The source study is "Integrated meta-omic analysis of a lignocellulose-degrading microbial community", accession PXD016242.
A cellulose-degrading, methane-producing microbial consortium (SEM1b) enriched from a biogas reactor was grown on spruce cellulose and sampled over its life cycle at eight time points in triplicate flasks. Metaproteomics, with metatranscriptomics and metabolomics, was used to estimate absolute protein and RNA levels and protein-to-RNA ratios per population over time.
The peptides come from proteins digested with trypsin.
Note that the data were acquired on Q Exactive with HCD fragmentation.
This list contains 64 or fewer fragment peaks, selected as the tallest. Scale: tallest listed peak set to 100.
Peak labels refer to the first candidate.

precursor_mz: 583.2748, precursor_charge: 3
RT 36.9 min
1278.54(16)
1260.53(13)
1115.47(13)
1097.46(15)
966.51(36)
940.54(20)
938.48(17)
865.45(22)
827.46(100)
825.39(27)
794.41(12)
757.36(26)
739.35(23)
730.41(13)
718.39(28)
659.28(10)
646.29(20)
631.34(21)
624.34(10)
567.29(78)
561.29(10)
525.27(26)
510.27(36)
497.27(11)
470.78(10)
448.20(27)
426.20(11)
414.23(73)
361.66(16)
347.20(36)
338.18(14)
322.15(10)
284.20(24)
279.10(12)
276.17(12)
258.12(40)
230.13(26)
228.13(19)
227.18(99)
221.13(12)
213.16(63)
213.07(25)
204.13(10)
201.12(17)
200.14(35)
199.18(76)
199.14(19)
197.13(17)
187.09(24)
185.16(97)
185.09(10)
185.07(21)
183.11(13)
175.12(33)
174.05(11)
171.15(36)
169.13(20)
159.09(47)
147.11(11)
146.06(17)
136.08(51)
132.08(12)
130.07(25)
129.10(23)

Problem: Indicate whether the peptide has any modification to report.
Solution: Yes, modified as follows: oxidation to kynurenine on W9.

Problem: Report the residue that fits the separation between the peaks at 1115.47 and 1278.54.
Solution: Observed difference: 163.07. Matching residue: tyrosine (Y). Residue mass: 163.06.

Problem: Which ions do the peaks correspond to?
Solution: 175.12 [y1] | 276.17 [y2] | 347.20 [y3] | 510.27 [y4] | 567.29 [y5] | 757.36 [y6] | 1115.47 [y9] | 1278.54 [y10] | 213.16 [b2] | 284.20 [b3] | 739.35 [y6-H2O] | 1097.46 [y9-H2O] | 1260.53 [y10-H2O] | 185.16 [a2] | 136.08 [Imm-Y] | 159.09 [Imm-W]

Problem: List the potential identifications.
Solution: VLAWYDNEW(+3.99)GYATR
Match confidence: 90%